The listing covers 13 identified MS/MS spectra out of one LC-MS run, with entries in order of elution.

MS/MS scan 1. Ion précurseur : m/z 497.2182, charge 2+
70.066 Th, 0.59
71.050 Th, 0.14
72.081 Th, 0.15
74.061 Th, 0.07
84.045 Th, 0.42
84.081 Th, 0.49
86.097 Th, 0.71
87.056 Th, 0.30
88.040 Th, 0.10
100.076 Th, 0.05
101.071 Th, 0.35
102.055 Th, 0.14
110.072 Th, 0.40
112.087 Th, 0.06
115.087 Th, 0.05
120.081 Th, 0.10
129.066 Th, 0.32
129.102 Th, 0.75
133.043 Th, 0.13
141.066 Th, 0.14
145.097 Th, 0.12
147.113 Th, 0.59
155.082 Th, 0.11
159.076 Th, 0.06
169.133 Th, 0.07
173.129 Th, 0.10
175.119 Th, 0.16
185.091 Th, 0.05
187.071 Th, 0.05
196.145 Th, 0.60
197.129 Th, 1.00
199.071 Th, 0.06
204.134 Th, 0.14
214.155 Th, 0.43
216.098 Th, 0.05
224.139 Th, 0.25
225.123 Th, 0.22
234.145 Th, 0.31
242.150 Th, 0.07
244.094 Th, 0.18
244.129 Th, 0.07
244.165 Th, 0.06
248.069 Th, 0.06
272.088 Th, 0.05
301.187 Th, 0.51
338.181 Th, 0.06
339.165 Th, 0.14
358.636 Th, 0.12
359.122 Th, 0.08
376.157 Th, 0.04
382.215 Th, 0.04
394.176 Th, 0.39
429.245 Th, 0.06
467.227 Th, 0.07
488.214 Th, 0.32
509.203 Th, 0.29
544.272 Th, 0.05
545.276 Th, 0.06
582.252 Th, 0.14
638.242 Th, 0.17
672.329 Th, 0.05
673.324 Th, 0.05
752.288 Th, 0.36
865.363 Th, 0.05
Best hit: QLNEDC[+57.0215]SK
Posterior probability: 99%
Interpreted peaks:
84.045	immonium E-H2O
84.081	immonium K-NH3
86.097	immonium L/I
87.056	immonium N
88.040	immonium D
101.071	a1+
102.055	immonium E
129.102	y1-H2O+
133.043	immonium C(cam)
147.113	y1+
214.155	a2+
224.139	b2-H2O+
225.123	b2-NH3+
234.145	y2+
242.150	b2+
338.181	b3-H2O+
339.165	b3-NH3+
359.122	internal NED
394.176	y3+
467.227	b4-H2O+
488.214	prec-H2O++
509.203	y4+
582.252	b5-H2O+
638.242	y5+
752.288	y6+

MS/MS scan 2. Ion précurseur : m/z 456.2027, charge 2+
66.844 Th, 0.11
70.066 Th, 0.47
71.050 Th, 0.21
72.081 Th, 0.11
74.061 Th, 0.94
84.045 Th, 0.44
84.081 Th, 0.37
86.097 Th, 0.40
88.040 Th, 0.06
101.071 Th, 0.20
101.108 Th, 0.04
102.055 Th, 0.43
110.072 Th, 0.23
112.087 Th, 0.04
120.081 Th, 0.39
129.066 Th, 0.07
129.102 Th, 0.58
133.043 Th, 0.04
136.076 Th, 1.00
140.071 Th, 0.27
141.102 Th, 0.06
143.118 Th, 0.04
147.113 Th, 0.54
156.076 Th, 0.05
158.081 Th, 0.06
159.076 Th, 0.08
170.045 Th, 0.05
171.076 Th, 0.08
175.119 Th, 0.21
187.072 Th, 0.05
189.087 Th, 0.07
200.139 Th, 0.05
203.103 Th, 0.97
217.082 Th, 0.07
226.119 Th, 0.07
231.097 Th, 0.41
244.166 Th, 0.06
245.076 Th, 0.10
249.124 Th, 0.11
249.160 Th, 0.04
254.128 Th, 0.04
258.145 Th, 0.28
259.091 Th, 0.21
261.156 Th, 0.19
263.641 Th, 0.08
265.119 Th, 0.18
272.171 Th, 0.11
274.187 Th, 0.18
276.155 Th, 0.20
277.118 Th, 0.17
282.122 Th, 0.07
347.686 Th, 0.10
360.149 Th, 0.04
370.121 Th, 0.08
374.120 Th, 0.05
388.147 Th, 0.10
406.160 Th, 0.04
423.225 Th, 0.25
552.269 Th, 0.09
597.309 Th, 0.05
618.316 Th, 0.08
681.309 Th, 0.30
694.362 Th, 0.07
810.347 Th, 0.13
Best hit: TEEEFEK
Posterior probability: 99%
Interpreted peaks:
74.061	a1+
84.045	immonium E-H2O
84.081	immonium K-NH3
101.108	immonium K
102.055	immonium E
120.081	immonium F
129.102	y1-H2O+
147.113	y1+
203.103	a2+
231.097	b2+
258.145	y2-H2O+
276.155	y2+
388.147	internal EEF-H2O
406.160	internal EEF
423.225	y3+
552.269	y4+
681.309	y5+
810.347	y6+

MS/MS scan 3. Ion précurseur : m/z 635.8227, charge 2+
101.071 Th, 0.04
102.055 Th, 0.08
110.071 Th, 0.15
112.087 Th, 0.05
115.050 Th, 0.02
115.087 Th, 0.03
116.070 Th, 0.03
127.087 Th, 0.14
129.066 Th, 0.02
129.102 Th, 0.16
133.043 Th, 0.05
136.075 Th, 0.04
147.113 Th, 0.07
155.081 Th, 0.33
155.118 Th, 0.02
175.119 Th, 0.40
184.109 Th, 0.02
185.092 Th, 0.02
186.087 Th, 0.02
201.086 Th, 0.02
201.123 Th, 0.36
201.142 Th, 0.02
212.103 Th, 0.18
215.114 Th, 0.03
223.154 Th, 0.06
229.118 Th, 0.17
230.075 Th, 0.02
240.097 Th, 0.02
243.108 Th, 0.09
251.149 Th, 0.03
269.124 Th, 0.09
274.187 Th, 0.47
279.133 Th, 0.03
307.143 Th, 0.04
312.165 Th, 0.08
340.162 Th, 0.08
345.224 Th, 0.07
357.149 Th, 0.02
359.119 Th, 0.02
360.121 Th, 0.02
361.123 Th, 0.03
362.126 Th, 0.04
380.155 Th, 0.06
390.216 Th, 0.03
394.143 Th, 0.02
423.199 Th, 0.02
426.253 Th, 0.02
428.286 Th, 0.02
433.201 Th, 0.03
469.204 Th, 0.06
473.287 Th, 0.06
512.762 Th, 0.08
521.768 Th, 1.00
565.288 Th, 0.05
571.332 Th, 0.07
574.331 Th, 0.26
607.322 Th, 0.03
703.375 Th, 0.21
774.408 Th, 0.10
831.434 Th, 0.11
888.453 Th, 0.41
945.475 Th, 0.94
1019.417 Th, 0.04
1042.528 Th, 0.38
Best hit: VEPGGGAETQAVR
Posterior probability: 99%
Interpreted peaks:
101.071	immonium Q
102.055	immonium E
112.087	immonium R-NH3
115.050	internal GG
127.087	internal PG-CO
129.066	internal GA
155.081	internal PG
175.119	y1+
186.087	internal GGA
201.086	internal AE
201.123	a2+
212.103	internal PGG
229.118	b2+
243.108	internal GGGA
269.124	internal PGGG
274.187	y2+
340.162	internal PGGGA
345.224	y3+
469.204	internal PGGGAE
473.287	y4+
512.762	y11-H2O++
521.768	y11++
574.331	y5+
703.375	y6+
774.408	y7+
831.434	y8+
888.453	y9+
945.475	y10+
1042.528	y11+

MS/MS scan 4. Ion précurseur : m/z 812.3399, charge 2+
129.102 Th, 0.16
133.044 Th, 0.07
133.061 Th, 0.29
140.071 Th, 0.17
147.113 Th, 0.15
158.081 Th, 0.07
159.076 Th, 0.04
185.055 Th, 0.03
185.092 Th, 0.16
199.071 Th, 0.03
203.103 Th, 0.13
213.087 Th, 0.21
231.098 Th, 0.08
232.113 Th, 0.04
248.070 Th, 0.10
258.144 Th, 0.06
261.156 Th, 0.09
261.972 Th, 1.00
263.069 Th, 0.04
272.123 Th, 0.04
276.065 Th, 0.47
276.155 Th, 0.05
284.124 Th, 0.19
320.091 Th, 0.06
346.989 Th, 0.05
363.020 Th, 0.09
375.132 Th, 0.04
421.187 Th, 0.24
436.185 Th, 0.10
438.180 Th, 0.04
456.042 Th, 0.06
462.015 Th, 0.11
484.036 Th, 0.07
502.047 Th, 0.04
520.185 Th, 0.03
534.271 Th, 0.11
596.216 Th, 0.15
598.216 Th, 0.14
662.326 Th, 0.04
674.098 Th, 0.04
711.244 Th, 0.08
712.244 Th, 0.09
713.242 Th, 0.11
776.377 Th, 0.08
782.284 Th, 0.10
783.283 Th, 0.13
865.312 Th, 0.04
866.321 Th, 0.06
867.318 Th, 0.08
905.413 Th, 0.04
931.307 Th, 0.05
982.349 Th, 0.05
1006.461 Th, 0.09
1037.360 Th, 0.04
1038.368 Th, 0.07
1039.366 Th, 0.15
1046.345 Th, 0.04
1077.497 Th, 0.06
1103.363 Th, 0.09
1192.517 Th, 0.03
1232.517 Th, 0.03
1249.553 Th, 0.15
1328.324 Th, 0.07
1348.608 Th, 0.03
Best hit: DC[+57.0215]VGDATENQIC[+57.0215]NK
Posterior probability: 99%
Interpreted peaks:
129.102	y1-H2O+
133.044	immonium C(cam)
147.113	y1+
248.070	a2+
261.156	y2+
272.123	internal VGD
276.065	b2+
375.132	b3+
421.187	y3+
534.271	y4+
662.326	y5+
776.377	y6+
905.413	y7+
1006.461	y8+
1077.497	y9+
1192.517	y10+
1232.517	y11-NH3+
1249.553	y11+
1348.608	y12+

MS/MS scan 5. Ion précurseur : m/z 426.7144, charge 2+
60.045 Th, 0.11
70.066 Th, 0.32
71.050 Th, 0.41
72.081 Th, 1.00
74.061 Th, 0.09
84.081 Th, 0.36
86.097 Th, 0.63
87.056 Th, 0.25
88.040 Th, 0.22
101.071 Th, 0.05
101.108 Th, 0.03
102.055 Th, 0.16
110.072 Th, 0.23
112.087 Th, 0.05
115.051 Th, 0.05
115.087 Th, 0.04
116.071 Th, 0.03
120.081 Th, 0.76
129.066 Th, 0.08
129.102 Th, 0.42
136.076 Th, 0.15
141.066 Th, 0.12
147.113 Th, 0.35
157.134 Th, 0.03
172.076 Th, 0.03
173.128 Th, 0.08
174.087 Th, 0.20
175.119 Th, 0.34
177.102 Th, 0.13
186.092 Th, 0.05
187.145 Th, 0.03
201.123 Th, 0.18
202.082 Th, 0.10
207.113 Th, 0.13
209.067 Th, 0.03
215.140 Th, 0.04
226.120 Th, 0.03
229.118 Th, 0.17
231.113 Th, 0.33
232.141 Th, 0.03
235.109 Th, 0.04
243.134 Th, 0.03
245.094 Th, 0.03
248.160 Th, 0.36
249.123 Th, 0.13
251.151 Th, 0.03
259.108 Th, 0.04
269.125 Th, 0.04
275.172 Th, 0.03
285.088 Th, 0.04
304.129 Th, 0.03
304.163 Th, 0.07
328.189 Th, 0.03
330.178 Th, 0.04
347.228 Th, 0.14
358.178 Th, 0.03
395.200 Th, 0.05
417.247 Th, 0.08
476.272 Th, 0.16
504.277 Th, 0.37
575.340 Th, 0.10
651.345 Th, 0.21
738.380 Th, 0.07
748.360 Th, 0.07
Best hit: NSFSEIR
Posterior probability: 98%
Interpreted peaks:
60.045	immonium S
86.097	immonium L/I
87.056	a1+
102.055	immonium E
112.087	immonium R-NH3
120.081	immonium F
174.087	a2+
175.119	y1+
202.082	b2+
417.247	y3+
504.277	y4+
651.345	y5+
738.380	y6+

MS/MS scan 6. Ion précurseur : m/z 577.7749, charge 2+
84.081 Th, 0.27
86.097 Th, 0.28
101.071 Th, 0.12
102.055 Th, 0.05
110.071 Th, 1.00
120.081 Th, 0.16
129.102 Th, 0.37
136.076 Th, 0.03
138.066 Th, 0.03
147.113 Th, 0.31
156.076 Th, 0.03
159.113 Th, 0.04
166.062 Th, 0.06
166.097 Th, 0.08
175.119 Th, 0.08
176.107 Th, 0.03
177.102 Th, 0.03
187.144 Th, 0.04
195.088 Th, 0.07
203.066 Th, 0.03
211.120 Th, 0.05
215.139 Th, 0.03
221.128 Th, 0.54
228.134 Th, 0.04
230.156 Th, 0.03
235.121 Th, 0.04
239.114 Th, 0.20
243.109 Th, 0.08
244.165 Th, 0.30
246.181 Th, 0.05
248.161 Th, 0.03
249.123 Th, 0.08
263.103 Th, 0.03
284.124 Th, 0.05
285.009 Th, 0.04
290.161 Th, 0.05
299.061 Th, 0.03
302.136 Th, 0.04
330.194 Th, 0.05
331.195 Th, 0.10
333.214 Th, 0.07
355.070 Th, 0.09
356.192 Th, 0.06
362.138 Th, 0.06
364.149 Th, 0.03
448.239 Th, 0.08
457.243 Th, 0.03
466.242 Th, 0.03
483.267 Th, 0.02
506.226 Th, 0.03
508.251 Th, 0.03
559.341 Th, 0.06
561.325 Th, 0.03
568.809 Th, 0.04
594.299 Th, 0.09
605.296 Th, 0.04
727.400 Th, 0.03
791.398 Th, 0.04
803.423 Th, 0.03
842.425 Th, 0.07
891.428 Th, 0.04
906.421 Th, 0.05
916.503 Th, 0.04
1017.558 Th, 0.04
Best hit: TFDSVVM[+15.9949]DPK
Posterior probability: 99%
Interpreted peaks:
84.081	immonium K-NH3
120.081	immonium F
129.102	y1-H2O+
147.113	y1+
221.128	a2+
244.165	y2+
249.123	b2+
284.124	internal DSV-H2O
302.136	internal DSV
362.138	internal VM[+15.9949]D
364.149	b3+
506.226	y4+
605.296	y5+
727.400	y7-CH4SO+
791.398	y7+
842.425	y8-CH4SO+
906.421	y8+

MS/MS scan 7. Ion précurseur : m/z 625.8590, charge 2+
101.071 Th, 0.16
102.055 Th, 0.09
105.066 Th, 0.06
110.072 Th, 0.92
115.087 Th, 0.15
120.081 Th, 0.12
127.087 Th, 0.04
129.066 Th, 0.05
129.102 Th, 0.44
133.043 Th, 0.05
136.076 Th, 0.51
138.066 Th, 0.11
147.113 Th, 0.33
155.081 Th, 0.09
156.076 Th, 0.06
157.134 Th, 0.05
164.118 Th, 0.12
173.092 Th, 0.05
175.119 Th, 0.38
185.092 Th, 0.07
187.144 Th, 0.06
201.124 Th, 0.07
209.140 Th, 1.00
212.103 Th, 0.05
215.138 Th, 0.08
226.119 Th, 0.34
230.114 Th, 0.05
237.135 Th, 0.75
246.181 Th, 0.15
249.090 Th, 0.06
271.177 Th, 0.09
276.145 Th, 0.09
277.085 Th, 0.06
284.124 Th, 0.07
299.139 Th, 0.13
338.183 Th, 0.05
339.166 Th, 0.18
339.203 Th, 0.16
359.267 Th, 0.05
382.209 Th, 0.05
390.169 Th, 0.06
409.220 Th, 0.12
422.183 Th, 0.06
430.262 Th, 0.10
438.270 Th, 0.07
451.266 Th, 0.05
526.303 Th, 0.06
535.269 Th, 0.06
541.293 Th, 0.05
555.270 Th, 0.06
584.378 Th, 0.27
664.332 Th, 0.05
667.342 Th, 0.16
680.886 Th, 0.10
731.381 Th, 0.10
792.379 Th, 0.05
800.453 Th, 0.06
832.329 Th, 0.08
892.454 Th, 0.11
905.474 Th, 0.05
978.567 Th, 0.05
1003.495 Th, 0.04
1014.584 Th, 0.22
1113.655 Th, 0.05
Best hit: HVTLSEPQIVK
Posterior probability: 99%
Interpreted peaks:
101.071	immonium Q
102.055	immonium E
110.072	immonium H
129.102	y1-H2O+
147.113	y1+
187.144	internal TL-CO
201.124	internal VT
209.140	a2+
215.138	internal TL
226.119	internal PQ
237.135	b2+
246.181	y2+
338.183	b3+
339.203	internal PQI
359.267	y3+
438.270	internal PQIV
451.266	b4+
584.378	y5+
667.342	b6+
800.453	y7+
892.454	b8+
1014.584	y9+
1113.655	y10+

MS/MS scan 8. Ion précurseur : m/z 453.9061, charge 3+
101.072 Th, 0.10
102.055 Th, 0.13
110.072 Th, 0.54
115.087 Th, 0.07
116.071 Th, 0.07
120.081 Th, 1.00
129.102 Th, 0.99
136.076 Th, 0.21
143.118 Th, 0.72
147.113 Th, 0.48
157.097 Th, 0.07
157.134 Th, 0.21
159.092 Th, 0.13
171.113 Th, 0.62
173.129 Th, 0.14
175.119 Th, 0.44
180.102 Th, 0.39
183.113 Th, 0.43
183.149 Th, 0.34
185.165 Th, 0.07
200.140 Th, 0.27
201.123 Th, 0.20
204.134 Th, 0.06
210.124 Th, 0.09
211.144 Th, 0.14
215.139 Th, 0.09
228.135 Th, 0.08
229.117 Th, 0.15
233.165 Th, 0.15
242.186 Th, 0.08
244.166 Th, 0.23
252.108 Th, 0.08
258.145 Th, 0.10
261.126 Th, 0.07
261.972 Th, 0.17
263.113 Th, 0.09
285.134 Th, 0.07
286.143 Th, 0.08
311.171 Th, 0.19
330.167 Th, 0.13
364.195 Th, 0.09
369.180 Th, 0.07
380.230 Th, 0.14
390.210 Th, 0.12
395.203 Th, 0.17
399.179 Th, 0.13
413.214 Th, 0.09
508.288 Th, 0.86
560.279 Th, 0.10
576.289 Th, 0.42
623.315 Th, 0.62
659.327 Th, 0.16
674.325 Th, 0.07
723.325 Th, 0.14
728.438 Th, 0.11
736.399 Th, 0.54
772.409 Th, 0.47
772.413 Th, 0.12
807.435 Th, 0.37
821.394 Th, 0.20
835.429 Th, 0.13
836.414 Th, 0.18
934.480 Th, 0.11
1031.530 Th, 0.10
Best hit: QVTPLFNHFEK
Posterior probability: 98%
Interpreted peaks:
101.072	a1+
102.055	immonium E
110.072	immonium H
120.081	immonium F
129.102	y1-H2O+
147.113	y1+
200.140	a2+
210.124	b2-H2O+
228.135	b2+
258.145	y2-H2O+
311.171	b3-H2O+
399.179	internal FNH
560.279	y4+
674.325	y5+
821.394	y6+
934.480	y7+
1031.530	y8+
Probable co-eluting peptide: VAIDLGYR, 2+, precursor 453.76. Ions: b2+ 171.113, y1+ 175.119, y3+ 395.203, y4+ 508.288, y5+ 623.315, y6+ 736.399, y7+ 807.435

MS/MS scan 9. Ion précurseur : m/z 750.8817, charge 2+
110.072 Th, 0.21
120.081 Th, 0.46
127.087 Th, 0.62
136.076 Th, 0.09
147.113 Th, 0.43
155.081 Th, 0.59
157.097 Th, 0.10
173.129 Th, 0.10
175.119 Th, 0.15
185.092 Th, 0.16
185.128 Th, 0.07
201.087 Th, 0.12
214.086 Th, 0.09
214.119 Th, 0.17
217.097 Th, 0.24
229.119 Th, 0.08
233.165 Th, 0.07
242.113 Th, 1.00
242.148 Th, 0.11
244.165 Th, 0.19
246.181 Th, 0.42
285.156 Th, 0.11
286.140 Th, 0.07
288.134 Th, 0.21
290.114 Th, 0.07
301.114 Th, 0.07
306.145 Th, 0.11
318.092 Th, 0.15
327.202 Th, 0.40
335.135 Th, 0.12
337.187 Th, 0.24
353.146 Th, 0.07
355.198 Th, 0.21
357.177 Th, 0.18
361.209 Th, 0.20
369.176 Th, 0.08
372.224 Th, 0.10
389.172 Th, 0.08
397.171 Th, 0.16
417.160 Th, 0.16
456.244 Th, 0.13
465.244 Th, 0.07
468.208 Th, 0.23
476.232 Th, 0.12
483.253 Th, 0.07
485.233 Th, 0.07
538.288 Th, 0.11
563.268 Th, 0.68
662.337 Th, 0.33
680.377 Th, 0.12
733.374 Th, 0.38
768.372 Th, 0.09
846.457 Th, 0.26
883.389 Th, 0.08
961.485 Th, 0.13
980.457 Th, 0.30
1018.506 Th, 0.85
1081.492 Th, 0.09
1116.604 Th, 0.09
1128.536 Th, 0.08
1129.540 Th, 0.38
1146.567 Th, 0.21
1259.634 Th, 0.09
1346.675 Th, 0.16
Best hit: GPSLQGDLAVSDDVK
Posterior probability: 99%
Interpreted peaks:
127.087	a2+
147.113	y1+
155.081	b2+
157.097	internal PS-CO
185.092	internal PS
185.128	internal LA
214.119	a3+
229.119	internal DL
242.113	b3+
242.148	internal LQ
246.181	y2+
286.140	internal GDL
301.114	internal QGD
318.092	internal SDD
327.202	a4+
337.187	b4-H2O+
355.198	b4+
357.177	internal GDLA
361.209	y3+
417.160	internal VSDD
465.244	b5-H2O+
476.232	y4+
483.253	b5+
563.268	y5+
662.337	y6+
733.374	y7+
846.457	y8+
961.485	y9+
1018.506	y10+
1129.540	y11-NH3+
1146.567	y11+
1346.675	y13+

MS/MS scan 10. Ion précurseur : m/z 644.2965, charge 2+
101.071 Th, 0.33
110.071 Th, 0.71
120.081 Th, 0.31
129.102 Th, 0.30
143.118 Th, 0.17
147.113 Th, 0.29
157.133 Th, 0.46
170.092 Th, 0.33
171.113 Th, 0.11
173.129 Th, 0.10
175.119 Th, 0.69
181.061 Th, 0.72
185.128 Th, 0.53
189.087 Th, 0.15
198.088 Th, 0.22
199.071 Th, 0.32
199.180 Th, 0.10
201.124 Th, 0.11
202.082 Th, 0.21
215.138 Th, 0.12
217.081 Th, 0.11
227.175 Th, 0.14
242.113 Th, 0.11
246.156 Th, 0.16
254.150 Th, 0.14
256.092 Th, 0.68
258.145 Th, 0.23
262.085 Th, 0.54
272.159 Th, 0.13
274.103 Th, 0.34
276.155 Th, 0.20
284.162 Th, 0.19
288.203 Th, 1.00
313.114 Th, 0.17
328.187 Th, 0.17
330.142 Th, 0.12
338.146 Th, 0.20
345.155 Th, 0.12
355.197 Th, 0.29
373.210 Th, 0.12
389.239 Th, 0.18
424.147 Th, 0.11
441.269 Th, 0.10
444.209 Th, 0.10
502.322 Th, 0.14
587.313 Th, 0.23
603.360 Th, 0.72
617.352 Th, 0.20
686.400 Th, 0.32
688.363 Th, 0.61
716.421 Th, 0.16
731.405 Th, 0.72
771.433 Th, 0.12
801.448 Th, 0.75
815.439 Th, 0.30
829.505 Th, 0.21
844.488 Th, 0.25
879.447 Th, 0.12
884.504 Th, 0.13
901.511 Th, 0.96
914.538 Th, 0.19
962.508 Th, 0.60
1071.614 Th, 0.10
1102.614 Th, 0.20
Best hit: NM[+15.9949]FEM[+15.9949]PFLAR
Posterior probability: 90%
Interpreted peaks:
120.081	immonium F
175.119	y1+
198.088	b2-CH4SO+
246.156	y2+
262.085	b2+
345.155	b3-CH4SO+
603.360	y5+
686.400	y6-CH4SO+
815.439	y7-CH4SO+
879.447	y7+
962.508	y8-CH4SO+
Probable co-eluting peptide: IASTILTSPDLR, 2+, precursor 643.87. Ions: b2+ 185.128, b3+ 272.159, y2+ 288.203, b4+ 373.210, y5+ 587.313, y6+ 688.363, y7+ 801.448, b9+ 884.504, y10+ 1102.614

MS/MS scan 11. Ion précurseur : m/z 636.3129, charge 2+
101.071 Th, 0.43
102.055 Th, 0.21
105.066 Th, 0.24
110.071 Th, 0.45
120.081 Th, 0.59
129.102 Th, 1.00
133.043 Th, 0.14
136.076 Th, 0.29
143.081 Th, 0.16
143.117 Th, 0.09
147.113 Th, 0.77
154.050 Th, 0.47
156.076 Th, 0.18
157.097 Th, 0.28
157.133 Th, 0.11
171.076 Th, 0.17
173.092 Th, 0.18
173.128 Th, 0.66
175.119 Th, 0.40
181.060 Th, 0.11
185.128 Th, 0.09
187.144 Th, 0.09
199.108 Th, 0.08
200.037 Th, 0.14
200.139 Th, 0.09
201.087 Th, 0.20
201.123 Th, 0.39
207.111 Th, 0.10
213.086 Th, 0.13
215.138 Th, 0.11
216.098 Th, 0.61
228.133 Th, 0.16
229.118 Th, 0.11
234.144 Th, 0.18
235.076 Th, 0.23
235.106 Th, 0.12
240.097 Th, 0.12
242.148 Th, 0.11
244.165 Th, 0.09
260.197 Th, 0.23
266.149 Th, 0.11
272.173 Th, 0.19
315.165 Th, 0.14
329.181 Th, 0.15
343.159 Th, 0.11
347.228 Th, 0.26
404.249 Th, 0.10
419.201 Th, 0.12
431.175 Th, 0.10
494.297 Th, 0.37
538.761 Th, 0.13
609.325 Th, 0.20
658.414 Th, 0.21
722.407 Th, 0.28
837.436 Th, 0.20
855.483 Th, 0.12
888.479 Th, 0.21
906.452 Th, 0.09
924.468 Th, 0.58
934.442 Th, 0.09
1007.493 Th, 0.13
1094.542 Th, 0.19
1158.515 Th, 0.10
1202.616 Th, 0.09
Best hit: ISM[+15.9949]SDLDFSLK
Posterior probability: 99%
Interpreted peaks:
120.081	immonium F
129.102	y1-H2O+
147.113	y1+
173.128	a2+
201.123	b2+
260.197	y2+
347.228	y3+
431.175	internal SDLD
494.297	y4+
609.325	y5+
722.407	y6+
837.436	y7+
906.452	y8-H2O+
924.468	y8+
1094.542	y10-CH4SO+

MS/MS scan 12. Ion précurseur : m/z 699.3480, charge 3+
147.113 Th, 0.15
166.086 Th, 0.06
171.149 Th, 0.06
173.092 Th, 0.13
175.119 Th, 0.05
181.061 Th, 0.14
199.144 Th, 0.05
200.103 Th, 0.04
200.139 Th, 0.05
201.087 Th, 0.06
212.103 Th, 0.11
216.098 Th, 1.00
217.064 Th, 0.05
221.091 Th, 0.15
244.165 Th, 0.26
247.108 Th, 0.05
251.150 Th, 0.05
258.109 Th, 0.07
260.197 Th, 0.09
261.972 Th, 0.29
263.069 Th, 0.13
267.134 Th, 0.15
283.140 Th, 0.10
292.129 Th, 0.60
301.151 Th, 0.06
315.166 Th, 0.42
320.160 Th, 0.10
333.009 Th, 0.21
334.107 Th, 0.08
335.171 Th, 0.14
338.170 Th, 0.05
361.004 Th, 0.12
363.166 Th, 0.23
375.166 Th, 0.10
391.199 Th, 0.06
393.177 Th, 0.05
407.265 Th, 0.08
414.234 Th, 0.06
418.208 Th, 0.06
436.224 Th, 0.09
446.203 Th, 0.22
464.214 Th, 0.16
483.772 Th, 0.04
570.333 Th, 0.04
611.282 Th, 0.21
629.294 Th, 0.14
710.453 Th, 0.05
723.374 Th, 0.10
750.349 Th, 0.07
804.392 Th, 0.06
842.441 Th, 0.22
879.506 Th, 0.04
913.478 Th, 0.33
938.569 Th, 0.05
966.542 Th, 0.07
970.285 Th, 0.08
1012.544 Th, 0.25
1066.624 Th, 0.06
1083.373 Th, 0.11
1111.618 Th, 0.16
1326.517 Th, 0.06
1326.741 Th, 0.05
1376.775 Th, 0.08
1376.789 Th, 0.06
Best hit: M[+15.9949]DAEQEPNVQLDHLSLLK
Posterior probability: 90%
Interpreted peaks:
147.113	y1+
260.197	y2+
263.069	b2+
334.107	b3+
710.453	y6+
938.569	y8+
1066.624	y9+
1376.789	y12+

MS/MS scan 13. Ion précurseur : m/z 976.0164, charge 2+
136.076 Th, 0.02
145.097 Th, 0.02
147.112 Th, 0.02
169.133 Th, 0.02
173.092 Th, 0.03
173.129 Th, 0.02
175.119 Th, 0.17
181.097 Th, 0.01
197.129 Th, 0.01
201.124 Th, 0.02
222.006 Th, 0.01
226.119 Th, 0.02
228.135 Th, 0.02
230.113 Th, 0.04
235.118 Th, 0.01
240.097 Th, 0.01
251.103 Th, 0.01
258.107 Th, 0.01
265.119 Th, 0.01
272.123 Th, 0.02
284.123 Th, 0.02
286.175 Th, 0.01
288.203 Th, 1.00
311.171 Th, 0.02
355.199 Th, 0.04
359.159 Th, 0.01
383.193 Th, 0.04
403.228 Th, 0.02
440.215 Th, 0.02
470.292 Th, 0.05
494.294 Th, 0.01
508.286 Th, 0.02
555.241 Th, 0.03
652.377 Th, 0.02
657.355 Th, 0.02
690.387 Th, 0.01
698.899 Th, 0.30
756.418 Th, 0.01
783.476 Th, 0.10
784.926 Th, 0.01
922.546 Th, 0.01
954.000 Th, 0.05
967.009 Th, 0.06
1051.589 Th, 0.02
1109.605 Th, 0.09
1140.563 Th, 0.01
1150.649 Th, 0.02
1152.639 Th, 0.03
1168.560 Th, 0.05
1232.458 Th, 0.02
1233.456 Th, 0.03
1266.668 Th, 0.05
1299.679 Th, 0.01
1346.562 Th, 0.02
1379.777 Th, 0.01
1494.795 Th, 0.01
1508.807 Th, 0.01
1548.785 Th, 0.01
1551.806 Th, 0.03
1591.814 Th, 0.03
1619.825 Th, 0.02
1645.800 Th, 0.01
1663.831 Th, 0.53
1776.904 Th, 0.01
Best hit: [-17.0265]-QATVGDINTERPGLLDLR
Posterior probability: 90%
Interpreted peaks:
145.097	internal AT-CO
173.092	internal AT
173.129	internal TV-CO
175.119	y1+
201.124	internal TV
228.135	internal IN
272.123	internal VGD
284.123	b3+
288.203	y2+
355.199	a4+
383.193	b4+
403.228	y3+
440.215	b5+
555.241	b6+
690.387	y12-NH3++
698.899	y12++
756.418	y13++
783.476	y7+
784.926	y14++
922.546	y8-NH3+
967.009	prec-H2O++
1051.589	y9-NH3+
1140.563	a11+
1152.639	y10-NH3+
1168.560	b11+
1266.668	y11-NH3+
1379.777	y12-NH3+
1494.795	y13-NH3+
1548.785	b15+
1551.806	y14-NH3+
1645.800	b16-H2O+
1663.831	b16+
1776.904	b17+

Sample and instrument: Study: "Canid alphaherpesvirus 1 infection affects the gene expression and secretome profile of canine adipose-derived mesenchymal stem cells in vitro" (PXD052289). The specimen is from Canis lupus familiaris. The study asks how infection with canid alphaherpesvirus 1 changes canine adipose-derived mesenchymal stem cells. Cells from six donor dogs were left uninfected or infected, and the proteins they secreted into serum-free medium over 48 hours were profiled by label-free LC-MS/MS. The sample: material: secretome (conditioned medium) of adipose-derived mesenchymal stem cells; medium: DMEM low glucose. Proteins were proteolysed with trypsin. Acquisition was done on Q Exactive Plus.